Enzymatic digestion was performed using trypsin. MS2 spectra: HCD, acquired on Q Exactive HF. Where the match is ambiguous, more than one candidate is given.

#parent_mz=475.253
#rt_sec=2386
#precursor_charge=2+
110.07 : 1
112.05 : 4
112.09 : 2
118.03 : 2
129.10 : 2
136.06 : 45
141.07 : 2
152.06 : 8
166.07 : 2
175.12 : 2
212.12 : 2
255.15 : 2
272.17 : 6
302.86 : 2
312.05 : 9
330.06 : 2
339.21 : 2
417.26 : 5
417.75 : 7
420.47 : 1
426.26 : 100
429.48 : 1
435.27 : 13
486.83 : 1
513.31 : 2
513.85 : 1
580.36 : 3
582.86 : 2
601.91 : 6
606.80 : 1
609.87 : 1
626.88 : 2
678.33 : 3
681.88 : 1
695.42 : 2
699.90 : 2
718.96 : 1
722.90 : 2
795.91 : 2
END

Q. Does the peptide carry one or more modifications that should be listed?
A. Yes. The peptide carries the following: phosphorylation on S3.

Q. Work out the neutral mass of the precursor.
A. The neutral mass is 948.491 Da, from (m/z − 1.00728) × 2.

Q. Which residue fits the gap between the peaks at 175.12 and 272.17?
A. Delta = 97.05; match: proline (P) (residue mass 97.05).

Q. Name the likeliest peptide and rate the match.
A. RLS[+79.9663]LQPR
ID confidence: 95%

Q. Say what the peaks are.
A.
- 426.26: prec-98^2
- 272.17: y2
- 580.36: b5-98
- 678.33: b5
- 255.15: y2-17
- 339.21: b3-98
- 695.42: y6-98
- 513.31: y4
- 112.09: immonium R-17
- 175.12: y1

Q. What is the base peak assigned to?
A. The peak at m/z 426.26 is prec-98^2: the whole peptide after loss of phosphoric acid.